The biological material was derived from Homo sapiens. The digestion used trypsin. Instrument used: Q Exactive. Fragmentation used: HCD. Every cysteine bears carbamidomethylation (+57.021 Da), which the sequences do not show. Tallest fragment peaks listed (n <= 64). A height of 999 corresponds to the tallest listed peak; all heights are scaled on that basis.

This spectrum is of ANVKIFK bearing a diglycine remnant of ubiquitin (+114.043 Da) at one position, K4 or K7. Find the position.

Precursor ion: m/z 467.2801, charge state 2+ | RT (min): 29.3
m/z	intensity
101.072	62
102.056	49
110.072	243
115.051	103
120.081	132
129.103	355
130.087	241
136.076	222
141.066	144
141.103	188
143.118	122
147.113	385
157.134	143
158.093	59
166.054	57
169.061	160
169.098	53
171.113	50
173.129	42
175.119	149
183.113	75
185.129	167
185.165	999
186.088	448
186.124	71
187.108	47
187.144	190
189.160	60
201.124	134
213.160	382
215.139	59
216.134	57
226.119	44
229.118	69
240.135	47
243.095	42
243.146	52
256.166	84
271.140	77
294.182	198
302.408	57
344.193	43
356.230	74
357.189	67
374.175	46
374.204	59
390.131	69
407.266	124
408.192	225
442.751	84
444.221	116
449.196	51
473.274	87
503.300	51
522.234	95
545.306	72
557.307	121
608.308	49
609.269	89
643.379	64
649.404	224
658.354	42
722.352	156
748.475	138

Evidence: y_1 at 147.113, y_2 at 294.182 and y_3 at 407.266. Fits K4. Does not fit K7. The modification lies on K4, hence ANVK[+114.0429]IFK.

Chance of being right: 99%
Peak identities:
120.081	imm F
129.103	y_1-H2O
130.087	y_1-NH3
147.113	y_1
158.093	a_2
169.061	b_2-NH3
186.088	b_2
294.182	y_2
407.266	y_3
503.300	int K[+114.0429]IF
649.404	y_4
748.475	y_5